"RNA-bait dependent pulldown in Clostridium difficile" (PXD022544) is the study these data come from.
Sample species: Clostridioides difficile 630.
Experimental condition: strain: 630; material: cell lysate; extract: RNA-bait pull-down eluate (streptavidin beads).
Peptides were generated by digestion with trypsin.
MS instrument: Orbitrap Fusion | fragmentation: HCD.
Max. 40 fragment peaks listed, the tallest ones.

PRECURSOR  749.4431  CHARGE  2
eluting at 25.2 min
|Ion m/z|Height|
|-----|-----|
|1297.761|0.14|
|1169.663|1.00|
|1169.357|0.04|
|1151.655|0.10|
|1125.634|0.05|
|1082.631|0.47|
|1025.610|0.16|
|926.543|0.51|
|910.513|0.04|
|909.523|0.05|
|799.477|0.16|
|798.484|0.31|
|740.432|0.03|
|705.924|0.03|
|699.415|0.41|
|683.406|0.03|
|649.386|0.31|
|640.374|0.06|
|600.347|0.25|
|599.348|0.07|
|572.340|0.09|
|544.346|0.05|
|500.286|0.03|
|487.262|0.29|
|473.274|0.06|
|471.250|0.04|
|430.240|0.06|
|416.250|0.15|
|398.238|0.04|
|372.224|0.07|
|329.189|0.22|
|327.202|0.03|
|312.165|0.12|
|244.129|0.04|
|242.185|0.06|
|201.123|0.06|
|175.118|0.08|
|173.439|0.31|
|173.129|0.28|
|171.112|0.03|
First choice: SLKSGVQVVIGTPGR (almost certain, 99%)
PTMs: none
Monoisotopic mass: 1496.8675 Da
Backbone bonds with an ion: 13 of 14
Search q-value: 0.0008
Source protein: ATP-dependent RNA helicase CshA (CD630_07610, Q189V7)
Residues: 119-133
Precursor neutral mass: 1496.872 Da
Residues whose order the peaks leave open: P13-G14
Fragment annotation: 171.112 is IG internal; 173.129 is a2; 175.118 is y1; 201.123 is b2; 242.185 is LK internal; 244.129 is SGV internal; 312.165 is y3-NH3; 327.202 is VQV internal; 329.189 is y3; 372.224 is KSGV internal; 398.238 is b4-H2O; 416.250 is b4; 430.240 is y4; 473.274 is b5; 487.262 is y5; 544.346 is a6; 572.340 is b6; 600.347 is y6; 640.374 is y13-H2O²⁺; 649.386 is y13²⁺; 699.415 is y7; 705.924 is y14²⁺; 740.432 is prec-H2O²⁺; 798.484 is y8; 909.523 is y9-NH3; 926.543 is y9; 1025.610 is y10; 1082.631 is y11; 1151.655 is y12-H2O; 1169.663 is y12; 1297.761 is y13